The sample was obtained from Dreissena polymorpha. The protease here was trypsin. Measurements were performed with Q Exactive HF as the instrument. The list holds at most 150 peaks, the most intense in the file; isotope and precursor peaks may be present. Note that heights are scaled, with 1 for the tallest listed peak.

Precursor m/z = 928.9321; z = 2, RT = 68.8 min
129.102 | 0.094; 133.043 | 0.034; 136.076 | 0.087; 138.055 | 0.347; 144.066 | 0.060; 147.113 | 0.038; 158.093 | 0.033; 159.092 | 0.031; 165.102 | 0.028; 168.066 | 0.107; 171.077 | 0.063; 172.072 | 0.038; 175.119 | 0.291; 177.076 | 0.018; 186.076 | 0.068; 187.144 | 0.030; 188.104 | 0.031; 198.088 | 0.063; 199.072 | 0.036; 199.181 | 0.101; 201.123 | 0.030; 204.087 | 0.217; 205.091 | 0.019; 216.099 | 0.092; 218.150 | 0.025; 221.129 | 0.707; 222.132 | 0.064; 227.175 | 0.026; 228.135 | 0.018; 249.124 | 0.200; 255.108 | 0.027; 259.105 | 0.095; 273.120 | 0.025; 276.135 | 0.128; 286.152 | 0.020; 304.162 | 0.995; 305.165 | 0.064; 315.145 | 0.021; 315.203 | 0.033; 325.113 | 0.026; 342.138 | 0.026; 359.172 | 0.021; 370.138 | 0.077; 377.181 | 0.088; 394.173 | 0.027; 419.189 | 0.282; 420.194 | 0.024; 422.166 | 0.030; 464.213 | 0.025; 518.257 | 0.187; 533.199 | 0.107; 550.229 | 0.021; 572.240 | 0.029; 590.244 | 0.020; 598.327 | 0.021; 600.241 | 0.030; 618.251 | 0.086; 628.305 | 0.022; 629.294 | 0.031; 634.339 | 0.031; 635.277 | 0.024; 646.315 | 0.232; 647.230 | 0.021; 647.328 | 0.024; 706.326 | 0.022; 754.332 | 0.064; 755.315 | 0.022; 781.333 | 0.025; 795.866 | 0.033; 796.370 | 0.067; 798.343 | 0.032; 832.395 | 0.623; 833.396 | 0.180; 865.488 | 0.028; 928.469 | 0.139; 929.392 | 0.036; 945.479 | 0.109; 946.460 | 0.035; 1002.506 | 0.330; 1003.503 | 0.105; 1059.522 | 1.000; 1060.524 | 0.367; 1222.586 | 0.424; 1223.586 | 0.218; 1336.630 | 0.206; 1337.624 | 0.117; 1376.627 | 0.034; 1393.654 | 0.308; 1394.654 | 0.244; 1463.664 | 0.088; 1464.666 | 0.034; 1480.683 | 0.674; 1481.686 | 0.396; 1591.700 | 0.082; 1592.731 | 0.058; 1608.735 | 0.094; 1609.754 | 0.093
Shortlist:
- TFQSGNYGGIWQVDER (99%)
Mods: none
Formula: C82H117N23O27
Error: +0.4 ppm
Matched intensity: 80%
Bond coverage: 14 of 15
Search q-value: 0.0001
Protein: Uncharacterized protein (DPMN_163179, A0A9D4ERL0)
Residues: 74-89
Protein's organism: Dreissena polymorpha
Order not shown by the fragments: T1-F2
Annotation: 136.076 = Imm-Y, 158.093 = y1-NH3, 159.092 = Imm-W, 172.072 = internal-GN, 175.119 = y1, 188.104 = internal-QS-CO, 198.088 = internal-QS-H2O, 216.099 = internal-QS, 221.129 = a2, 222.132 = a2 isotope, 228.135 = internal-QV, 249.124 = b2, 255.108 = internal-QSG-H2O, 259.105 = internal-SGN, 273.120 = internal-QSG, 276.135 = internal-FQ, 286.152 = y2-H2O, 304.162 = y2, 305.165 = y2 isotope, 315.145 = internal-WQ, 359.172 = b3-H2O, 377.181 = b3, 419.189 = y3, 420.194 = y3 isotope, 422.166 = internal-SGNY, 464.213 = b4, 518.257 = y4, 618.251 = b6-NH3, 628.305 = y5-H2O, 629.294 = y5-NH3, 635.277 = b6, 646.315 = y5, 795.866 = y14-H2O++, 798.343 = b7, 832.395 = y6, 833.396 = y6 isotope, 945.479 = y7, 1002.506 = y8, 1003.503 = y8 isotope, 1059.522 = y9, 1060.524 = y9 isotope, 1222.586 = y10, 1223.586 = y10 isotope, 1336.630 = y11, 1337.624 = y11 isotope, 1376.627 = y12-NH3, 1393.654 = y12, 1394.654 = y12 isotope, 1463.664 = y13-NH3, 1464.666 = y13-NH3 isotope, 1480.683 = y13, 1481.686 = y13 isotope, 1591.700 = y14-NH3, 1608.735 = y14